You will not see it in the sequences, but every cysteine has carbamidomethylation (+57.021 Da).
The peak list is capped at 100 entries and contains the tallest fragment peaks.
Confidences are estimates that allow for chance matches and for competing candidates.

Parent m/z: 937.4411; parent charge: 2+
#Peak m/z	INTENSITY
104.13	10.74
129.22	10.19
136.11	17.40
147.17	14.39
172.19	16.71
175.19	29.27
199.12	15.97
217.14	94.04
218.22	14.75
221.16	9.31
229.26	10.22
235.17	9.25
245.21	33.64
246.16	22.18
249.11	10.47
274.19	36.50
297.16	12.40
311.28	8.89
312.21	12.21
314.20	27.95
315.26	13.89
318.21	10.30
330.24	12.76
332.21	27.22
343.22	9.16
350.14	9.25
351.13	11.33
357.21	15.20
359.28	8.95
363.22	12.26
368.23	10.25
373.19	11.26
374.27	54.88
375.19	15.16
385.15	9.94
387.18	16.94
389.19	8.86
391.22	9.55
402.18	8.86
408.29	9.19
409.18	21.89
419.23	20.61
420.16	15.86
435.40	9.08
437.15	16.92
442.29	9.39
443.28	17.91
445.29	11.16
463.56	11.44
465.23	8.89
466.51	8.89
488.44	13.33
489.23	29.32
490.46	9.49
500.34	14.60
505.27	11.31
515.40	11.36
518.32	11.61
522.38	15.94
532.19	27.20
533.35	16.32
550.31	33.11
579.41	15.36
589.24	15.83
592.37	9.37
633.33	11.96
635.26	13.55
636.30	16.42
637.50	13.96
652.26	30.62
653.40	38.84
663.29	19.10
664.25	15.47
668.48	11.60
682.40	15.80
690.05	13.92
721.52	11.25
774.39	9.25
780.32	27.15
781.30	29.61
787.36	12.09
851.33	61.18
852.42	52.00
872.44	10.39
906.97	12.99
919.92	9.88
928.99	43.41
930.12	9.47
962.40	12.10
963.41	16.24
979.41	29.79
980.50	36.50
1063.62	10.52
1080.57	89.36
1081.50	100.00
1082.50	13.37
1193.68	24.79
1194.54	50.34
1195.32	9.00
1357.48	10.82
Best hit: MLSEGYITQAQYDQAR, probability 99%
Modifications: none
Mass error: +0.0 ppm
Share of listed intensity explained: 36%
Bonds covered: 12 of 15
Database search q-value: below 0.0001
Neutral mass: 1872.868 Da
Residues the ladder does not order: M1-L2, E4-G5, Q14-A15
Explained peaks: imm Y at 136.11, y1 at 175.19, a2 at 217.14, b2 at 245.21, b3-H2O at 314.20, b3 at 332.21, y3-NH3 at 357.21, y3 at 374.27, y3 13C at 375.19, b4-H2O at 443.28, y4 at 489.23, b5-H2O at 500.34, b5 at 518.32, y5-NH3 at 635.26, y5 at 652.26, a6 at 653.40, b6-H2O at 663.29, y6 at 780.32, y7 at 851.33, y8 at 979.41, y9 at 1080.57, y10 at 1193.68

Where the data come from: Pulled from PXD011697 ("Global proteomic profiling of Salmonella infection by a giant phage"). The sample comes from Salmonella phage SPN3US. Sample details: material: cells; medium: M9CA medium with glucose. Proteins were subjected to digestion with trypsin. Data were collected on Orbitrap Fusion Lumos. Fragment m/z values are accurate only to about 0.5.